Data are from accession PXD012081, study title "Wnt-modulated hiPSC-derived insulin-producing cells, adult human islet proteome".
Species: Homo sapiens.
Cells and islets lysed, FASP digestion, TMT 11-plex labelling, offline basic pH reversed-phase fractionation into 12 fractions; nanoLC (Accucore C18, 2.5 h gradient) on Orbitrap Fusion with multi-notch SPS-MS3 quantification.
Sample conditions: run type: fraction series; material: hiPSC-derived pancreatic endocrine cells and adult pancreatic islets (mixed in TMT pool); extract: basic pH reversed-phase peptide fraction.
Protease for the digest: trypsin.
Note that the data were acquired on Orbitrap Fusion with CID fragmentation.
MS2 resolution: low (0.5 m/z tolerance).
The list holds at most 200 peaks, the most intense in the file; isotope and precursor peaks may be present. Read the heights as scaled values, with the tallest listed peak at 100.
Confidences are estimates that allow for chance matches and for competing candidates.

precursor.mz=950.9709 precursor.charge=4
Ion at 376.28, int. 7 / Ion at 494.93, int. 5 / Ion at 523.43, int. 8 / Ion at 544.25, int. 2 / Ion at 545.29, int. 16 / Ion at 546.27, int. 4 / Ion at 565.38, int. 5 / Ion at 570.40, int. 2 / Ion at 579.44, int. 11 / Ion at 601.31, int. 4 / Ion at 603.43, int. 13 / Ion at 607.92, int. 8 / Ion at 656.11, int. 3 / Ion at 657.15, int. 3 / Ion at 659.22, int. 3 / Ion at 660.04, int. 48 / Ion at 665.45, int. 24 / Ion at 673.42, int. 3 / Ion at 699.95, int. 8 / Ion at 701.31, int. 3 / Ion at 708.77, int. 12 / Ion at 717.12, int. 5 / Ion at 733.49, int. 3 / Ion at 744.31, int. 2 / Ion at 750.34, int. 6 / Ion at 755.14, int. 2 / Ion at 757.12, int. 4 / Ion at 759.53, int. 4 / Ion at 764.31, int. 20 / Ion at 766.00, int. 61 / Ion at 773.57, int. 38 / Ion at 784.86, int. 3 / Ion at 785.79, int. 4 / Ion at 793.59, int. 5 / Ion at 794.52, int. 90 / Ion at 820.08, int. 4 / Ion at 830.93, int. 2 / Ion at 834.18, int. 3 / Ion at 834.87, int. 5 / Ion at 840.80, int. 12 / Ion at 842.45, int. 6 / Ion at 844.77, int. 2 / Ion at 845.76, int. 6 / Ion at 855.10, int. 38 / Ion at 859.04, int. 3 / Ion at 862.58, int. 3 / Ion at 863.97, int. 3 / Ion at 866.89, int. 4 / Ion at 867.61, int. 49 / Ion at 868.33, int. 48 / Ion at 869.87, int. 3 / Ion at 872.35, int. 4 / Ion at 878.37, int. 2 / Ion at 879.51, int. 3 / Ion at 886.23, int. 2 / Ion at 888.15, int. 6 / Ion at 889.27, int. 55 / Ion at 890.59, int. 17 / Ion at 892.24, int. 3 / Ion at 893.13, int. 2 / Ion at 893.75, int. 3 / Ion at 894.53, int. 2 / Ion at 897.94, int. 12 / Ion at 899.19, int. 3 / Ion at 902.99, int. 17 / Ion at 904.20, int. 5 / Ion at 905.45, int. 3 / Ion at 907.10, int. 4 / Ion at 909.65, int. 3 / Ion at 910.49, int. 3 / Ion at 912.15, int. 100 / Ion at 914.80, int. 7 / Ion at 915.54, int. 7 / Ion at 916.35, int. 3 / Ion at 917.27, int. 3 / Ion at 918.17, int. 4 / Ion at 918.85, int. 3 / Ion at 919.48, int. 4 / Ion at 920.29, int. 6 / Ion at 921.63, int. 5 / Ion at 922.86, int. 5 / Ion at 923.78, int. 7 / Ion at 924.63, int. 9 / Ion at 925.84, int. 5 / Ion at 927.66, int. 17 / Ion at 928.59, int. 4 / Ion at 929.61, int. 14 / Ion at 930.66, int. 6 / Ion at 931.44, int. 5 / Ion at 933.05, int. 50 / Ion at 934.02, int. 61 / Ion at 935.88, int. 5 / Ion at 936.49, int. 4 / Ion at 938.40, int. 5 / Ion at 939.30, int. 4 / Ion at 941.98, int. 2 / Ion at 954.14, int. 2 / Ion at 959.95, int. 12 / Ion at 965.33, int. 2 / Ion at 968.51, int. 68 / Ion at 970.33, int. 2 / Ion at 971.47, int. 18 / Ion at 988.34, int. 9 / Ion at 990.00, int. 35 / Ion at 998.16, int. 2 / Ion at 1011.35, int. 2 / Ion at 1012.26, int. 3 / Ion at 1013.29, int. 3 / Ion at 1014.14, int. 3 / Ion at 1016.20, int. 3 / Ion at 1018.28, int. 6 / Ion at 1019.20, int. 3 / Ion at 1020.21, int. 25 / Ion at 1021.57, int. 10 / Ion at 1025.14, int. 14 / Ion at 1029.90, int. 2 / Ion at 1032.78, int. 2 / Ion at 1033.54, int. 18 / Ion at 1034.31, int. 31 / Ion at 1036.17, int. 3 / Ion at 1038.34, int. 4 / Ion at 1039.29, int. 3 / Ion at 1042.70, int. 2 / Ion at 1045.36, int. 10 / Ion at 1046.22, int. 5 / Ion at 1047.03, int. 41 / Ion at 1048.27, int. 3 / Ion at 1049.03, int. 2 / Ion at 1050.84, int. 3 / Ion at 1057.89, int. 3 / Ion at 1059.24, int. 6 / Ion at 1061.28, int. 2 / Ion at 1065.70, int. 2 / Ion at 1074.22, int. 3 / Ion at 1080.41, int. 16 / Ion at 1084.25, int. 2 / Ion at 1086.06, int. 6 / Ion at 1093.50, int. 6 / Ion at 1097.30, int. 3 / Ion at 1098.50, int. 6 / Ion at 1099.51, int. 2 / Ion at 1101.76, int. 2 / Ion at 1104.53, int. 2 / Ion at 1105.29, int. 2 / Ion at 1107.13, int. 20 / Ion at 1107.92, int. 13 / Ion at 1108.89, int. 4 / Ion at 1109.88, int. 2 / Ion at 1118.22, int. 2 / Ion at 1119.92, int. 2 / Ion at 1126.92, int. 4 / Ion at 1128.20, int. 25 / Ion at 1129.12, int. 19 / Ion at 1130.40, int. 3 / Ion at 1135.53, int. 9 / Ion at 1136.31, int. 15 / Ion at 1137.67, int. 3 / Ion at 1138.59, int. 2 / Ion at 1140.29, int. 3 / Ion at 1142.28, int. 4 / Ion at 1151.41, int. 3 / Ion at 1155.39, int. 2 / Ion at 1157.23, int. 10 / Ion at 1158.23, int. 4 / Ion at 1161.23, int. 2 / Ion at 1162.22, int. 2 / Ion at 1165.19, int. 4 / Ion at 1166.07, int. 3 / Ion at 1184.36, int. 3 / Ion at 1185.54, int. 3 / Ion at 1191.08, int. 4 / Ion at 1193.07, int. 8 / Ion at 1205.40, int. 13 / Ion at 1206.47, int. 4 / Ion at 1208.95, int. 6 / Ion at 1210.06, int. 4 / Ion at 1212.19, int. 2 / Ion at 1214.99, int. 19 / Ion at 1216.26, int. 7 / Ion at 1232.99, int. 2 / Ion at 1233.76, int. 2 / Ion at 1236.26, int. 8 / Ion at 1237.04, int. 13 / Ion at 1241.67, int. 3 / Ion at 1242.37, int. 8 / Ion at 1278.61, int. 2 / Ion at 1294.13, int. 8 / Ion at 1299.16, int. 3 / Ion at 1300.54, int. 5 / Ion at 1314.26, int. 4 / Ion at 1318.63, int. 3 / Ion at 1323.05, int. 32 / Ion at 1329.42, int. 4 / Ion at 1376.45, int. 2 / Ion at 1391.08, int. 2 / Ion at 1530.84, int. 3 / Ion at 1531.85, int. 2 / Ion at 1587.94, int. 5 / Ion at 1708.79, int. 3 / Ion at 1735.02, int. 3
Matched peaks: 545.29 is b3; 546.27 is b3 M+1; 579.44 is b8^2; 603.43 is y7^2; 607.92 is b9^2; 660.04 is y8^2; 665.45 is b10^2; 708.77 is b11^2; 733.49 is y2; 766.00 is y10^2; 773.57 is b12^2; 794.52 is y11^2; 855.10 is b13^2; 868.33 is y12^2; 889.27 is b6; 902.99 is b14-H2O^2; 912.15 is b14^2; 968.51 is b15^2; 971.47 is y5-NH3 or y22^3; 988.34 is y5; 990.00 is y14^2; 1020.21 is b7; 1034.31 is b16^2; 1045.36 is y6; 1046.22 is y6 M+1; 1047.03 is y15^2; 1136.31 is b18^2; 1157.23 is b8; 1158.23 is b8 M+1; 1193.07 is y17^2; 1205.40 is y7; 1206.47 is y7 M+1; 1237.04 is y18^2; 1318.63 is y8; 1323.05 is y20^2; 1329.42 is b10
Peptide call: [+229.1629]-SLDQTDMHGDSEYNIMFGPDIC[+57.0215]GPGTK[+229.1629]K[+229.1629] (0.99)
PTMs: a TMT 6/10/11-plex tag on the N-terminus, carbamidomethylation on C22, a TMT 6/10/11-plex tag on K27 and a TMT 6/10/11-plex tag on K28
Molecular formula: C155[13C]12H261N38[15N]3O53S3
Error: +2.1 ppm
Bonds covered: 19 of 27
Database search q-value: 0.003
Source protein: Calreticulin (CALR, P27797)
Location: 116-143
Taxon: Homo sapiens
Observed mass: 3799.854 Da